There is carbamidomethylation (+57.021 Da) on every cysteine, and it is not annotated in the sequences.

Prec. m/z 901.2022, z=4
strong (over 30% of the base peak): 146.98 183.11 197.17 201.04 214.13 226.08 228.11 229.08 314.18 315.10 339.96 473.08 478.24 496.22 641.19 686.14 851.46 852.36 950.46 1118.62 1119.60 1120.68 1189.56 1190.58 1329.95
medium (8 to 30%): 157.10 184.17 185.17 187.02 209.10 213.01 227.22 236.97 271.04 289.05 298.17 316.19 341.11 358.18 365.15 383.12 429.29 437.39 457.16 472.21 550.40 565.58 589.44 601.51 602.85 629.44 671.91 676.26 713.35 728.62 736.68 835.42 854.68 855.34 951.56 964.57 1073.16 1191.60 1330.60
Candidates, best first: {"LDSSGGSVQLPDTSISIHVPEGHVAPGETQQISMK": "90%"}
Modifications: none
Mass error: +1.9 ppm
Explained intensity: 33%
Bond coverage: 11 of 34
Protein match: SH3 domain-binding protein 4 (Sh3bp4, Q9JJS5)
Residues: 321-355
Taxon: Rattus norvegicus
Residues whose order the peaks leave open: L1-D2, S3-L10, P11-T13, S14-I15, S16-G22, H23-V24, P26-E28, T29-Q31, S33-M34
Interpreted peaks: 146.98: y1 | 183.11: y3^2 | 201.04: a2 | 229.08: b2 | 298.17: b3-H2O | 365.15: y3 | 478.24: y4 | 629.44: b13^2 | 713.35: y13^2 | 835.42: y7 | 964.57: y8 or y18-NH3^2 | 1073.16: y20^2 | 1118.62: y10 | 1119.60: y10 iso1 | 1189.56: y11 | 1190.58: y11 iso1 | 1329.95: y25^2

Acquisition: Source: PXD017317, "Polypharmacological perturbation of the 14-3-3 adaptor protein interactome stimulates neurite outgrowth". The material is from Rattus norvegicus. Sample conditions: material: cortical neuron lysate; time: 7 days in vitro; extract: GST-14-3-3 epsilon pull-down. Proteolysis: trypsin. The instrument was Orbitrap Fusion. The fragment scans are low resolution (about ±0.5 m/z).